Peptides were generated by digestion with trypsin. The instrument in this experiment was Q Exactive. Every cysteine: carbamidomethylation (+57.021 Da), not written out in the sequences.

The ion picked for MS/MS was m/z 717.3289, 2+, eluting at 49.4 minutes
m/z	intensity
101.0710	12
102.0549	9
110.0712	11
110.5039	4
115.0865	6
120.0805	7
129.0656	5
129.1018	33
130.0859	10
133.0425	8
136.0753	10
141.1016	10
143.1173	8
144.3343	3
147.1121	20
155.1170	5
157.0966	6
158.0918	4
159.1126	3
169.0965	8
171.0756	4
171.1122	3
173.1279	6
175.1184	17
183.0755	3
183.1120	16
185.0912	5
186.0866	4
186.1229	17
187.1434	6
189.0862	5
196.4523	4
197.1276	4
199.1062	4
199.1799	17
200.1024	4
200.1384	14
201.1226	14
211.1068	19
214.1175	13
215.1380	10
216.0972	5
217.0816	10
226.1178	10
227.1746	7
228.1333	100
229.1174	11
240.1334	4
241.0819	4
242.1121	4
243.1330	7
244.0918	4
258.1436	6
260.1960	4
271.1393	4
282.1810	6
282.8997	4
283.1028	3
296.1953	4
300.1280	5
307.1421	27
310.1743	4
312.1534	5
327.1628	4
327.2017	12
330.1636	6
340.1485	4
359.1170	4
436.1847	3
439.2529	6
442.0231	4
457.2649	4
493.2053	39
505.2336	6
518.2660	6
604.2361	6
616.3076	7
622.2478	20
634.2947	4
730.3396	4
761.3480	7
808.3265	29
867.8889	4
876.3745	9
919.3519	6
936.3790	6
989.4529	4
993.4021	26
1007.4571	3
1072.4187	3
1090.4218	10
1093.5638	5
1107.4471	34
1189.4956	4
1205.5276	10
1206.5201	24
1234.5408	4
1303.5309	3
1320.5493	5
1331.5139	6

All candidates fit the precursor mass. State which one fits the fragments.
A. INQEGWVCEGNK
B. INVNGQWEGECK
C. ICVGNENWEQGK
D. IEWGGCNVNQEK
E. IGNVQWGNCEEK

B - INVNGQWEGECK.

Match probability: 99%
Identified fragments: Imm-Q 101.0710 | Imm-E 102.0549 | y1-H2O 129.1018 | y1-NH3 130.0859 | Imm-C(cam) 133.0425 | y1 147.1121 | int(GQ-CO) 158.0918 | int(GQ) 186.0866 | int(NV-CO) 186.1229 | a2 200.1384 | b2-NH3 211.1068 | int(NV) 214.1175 | b2 228.1333 | int(VNG) 271.1393 | int(NGQ) 300.1280 | y2 307.1421 | b3-NH3 310.1743 | b3 327.2017 | y3 436.1847 | y4 493.2053 | y5-H2O 604.2361 | y5 622.2478 | y6 808.3265 | y7-NH3 919.3519 | y7 936.3790 | y8 993.4021 | y9-NH3 1090.4218 | y9 1107.4471 | y10-NH3 1189.4956 | y10 1206.5201 | y11-NH3 1303.5309 | y11 1320.5493